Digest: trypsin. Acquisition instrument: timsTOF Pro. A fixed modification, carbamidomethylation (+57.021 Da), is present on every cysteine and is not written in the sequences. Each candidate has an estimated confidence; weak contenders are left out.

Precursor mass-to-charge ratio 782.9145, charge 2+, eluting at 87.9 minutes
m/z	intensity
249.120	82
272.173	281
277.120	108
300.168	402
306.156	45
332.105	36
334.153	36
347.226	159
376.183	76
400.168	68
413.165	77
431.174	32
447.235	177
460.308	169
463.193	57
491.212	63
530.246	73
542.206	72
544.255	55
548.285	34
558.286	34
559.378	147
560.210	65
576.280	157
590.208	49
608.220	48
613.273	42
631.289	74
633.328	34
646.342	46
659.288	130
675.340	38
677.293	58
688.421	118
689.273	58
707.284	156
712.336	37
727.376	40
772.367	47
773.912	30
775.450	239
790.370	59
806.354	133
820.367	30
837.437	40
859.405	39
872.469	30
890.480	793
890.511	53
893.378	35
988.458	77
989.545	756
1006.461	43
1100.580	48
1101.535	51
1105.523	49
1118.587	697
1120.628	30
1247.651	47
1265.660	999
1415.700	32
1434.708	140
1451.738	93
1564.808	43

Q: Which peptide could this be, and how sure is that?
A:
1. LWFEVDSEVISLK: confident

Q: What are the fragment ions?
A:
mz,ion
347.226,y3
460.308,y4
559.378,y5
688.421,y6
775.450,y7
890.480,y8
989.545,y9
1118.587,y10
1265.660,y11
633.328,y11 2+
1451.738,y12
300.168,b2
447.235,b3
576.280,b4
675.340,b5
790.370,b6
1006.461,b8
1105.523,b9
872.469,y8-H2O
1100.580,y10-H2O
1247.651,y11-H2O
1434.708,y12-NH3
772.367,b6-H2O
859.405,b7-H2O
272.173,a2
548.285,a4
773.912,parent-H2O 2+
1564.808,parent
306.156,internal WF-CO
332.105,internal DSE
334.153,internal WF
376.183,internal FEV
431.174,internal EVDS
463.193,internal WFE
491.212,internal FEVD

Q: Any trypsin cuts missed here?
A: None.

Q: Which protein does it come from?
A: Very low-density lipoprotein receptor-like (lrp13, A0A8C9ZWA4, Sander lucioperca), residues 1095 to 1107.